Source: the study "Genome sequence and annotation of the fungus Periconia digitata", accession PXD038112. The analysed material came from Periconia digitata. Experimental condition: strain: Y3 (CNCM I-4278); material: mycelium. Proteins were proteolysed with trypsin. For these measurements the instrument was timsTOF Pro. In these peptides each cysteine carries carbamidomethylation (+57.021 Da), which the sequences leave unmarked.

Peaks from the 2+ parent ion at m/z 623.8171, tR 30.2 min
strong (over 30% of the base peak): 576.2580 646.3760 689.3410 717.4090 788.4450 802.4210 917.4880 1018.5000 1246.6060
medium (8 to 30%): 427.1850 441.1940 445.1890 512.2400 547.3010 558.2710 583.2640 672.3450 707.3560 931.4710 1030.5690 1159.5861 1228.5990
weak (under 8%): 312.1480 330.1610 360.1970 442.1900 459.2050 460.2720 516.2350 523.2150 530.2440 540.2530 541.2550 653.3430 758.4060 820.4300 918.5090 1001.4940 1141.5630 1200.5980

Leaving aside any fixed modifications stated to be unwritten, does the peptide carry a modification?
Negative.

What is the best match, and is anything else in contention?
ESLEAAVSAIEK
Confidence: 90%
Competing matches: nothing close

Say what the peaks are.
460.2720: y4, 547.3010: y5, 646.3760: y6, 717.4090: y7, 788.4450: y8, 917.4880: y9, 1030.5690: y10, 330.1610: b3, 459.2050: b4, 530.2440: b5, 441.1940: b4-H2O, 583.2640: b6-H2O

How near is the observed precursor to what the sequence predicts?
Expected m/z 623.8299; deviation -20.5 ppm.

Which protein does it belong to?
NAD(P)-binding protein (PDIGIT_LOCUS13728, A0A9W4XR40), residues 201 to 212.